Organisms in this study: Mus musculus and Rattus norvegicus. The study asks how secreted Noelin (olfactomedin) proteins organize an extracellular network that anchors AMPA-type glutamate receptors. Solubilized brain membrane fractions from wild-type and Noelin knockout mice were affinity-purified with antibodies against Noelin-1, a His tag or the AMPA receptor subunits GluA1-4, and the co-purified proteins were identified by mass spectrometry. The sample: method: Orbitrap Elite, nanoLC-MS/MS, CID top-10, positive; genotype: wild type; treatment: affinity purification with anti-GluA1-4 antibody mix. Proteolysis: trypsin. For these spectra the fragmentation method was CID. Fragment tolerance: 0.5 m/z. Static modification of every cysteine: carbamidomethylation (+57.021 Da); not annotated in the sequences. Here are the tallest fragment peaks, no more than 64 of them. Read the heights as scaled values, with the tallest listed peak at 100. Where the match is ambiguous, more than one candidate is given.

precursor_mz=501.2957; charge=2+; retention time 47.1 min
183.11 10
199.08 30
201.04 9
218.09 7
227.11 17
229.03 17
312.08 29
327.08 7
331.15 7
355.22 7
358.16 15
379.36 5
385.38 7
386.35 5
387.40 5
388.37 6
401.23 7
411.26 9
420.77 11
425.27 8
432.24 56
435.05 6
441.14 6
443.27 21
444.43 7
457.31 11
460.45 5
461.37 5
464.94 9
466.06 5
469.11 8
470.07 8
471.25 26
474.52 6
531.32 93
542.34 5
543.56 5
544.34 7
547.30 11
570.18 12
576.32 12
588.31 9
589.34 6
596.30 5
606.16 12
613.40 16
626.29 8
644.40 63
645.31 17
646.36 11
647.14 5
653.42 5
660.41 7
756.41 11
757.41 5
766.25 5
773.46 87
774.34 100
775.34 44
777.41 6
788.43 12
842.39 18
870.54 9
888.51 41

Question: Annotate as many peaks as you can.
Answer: 218.09 y2 +AK; 331.15 y3 +L; 432.24 y4 +T; 531.32 y5 +V; 644.40 y6 +I; 773.46 y7 +E; 387.40 y7(2+); 888.51 y8 +S(+27.99); 229.03 b2 +LS(+27.99); 358.16 b3 +E; 471.25 b4 +I; 570.18 b5 +V; 653.42 b6-H2O; 542.34 a5; 201.04 a2 or y2-NH3; 756.41 y7-NH3 or a7; 645.31 y6+i

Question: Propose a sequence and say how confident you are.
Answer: LS(+27.99)EIVTLAK
Probability: 0.85

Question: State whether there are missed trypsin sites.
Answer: No, none.

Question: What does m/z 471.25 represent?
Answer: m/z 471.25 is b4: the first 4 residues (LSEI), charge 1+.

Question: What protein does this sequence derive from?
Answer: Succinate--CoA ligase [ADP-forming] subunit beta, mitochondrial (Sucla2, Q9Z2I9, Mus musculus), residues 443 to 451; number of other genes with the same peptide: 1.

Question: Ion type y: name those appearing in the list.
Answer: y2, y3, y4, y5, y6, y7 and y8.